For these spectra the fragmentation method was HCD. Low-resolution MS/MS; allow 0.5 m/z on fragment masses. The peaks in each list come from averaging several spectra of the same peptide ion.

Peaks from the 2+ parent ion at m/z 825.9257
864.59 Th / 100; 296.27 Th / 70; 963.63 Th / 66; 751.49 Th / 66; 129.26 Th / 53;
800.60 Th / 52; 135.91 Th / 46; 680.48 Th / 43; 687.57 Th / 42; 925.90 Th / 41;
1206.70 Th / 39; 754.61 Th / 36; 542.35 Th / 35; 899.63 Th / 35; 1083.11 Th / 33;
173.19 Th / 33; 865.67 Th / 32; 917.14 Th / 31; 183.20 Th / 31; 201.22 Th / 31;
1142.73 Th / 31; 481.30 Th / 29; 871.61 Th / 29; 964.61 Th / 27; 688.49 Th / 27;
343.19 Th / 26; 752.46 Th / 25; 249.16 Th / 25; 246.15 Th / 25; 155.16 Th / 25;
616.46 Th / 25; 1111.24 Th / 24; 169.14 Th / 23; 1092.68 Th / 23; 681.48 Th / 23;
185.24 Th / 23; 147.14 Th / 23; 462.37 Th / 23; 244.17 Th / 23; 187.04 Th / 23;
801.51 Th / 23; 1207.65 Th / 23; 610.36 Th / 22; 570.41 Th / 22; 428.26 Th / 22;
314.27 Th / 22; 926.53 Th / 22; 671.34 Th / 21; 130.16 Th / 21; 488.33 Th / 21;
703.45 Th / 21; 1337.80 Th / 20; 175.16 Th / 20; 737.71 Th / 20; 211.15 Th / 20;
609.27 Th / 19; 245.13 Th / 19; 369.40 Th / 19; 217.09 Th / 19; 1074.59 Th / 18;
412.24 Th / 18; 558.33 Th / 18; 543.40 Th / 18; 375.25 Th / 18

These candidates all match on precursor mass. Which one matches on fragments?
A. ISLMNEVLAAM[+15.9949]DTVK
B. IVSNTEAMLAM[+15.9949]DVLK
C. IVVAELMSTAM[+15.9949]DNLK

A, peptide ISLMNEVLAAM[+15.9949]DTVK.

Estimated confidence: confident
Fragment annotation: y1-H2O = 129.26, y1 = 147.14, a2 = 173.19, b2-H2O = 183.20, b2 = 201.22, y2 = 246.15, b3-H2O = 296.27, b3 = 314.27, y4 = 462.37, b5-NH3 = 542.35, y5 = 609.27, b6-NH3 = 671.34, y6 = 680.48, y6 M+1 = 681.48, y7 = 751.49, y7 M+1 = 752.46, y8 = 864.59, y8 M+1 = 865.67, y9 = 963.63, y9 M+1 = 964.61, y10 = 1092.68, y11 = 1206.70, y11 M+1 = 1207.65, y12 = 1337.80